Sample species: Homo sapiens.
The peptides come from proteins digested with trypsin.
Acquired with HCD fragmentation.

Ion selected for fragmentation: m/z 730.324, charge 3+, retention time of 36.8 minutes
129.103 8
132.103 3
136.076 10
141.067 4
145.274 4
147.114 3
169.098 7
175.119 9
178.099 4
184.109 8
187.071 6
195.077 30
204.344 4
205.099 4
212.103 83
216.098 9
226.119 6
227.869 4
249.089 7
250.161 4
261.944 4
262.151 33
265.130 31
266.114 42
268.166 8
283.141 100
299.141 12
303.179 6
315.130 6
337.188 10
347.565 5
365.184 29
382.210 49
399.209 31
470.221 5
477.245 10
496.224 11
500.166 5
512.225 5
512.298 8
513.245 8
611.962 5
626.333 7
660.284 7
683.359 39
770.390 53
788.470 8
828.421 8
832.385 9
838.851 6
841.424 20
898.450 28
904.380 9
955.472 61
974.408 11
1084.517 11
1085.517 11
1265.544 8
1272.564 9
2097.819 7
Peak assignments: b3 (283.141), b2 (212.103), y10 (955.472), y7 (770.390), b4 (382.210), b3-NH3 (266.114), y6 (683.359), y2 (262.151), y3 (399.209), b3-H2O (265.130), b2-NH3 (195.077), b4-NH3 (365.184), y9 (898.450), y8 (841.424), y11 isotope (1085.517), y11 (1084.517), b5-NH3 (496.224), b10 (974.408), internal GAS (216.098), y1 (175.119), y18 2+ (904.380), y13 (1272.564), internal PAV (268.166), b5 (513.245), a2 (184.109), y4 (512.298), b6 (660.284), internal PA (169.098), y5 (626.333), y17 2+ (838.851), internal EG (187.071), internal GAEG (315.130)
Leading candidate: NPAVMM[Oxidation]GAEGMEGGASGNLHSR (98%)
Mods: oxidation on M6
Elemental formula: C86H141N29O32S3
Monoisotopic mass: 2187.9460 Da
Intensity explained: 82%
Bonds covered: 18 of 21
Protein match: E3 ubiquitin-protein ligase HECW2 (HECW2, Q9P2P5)
Protein's organism: Homo sapiens
Residues the ladder does not order: N1-P2, G7-E9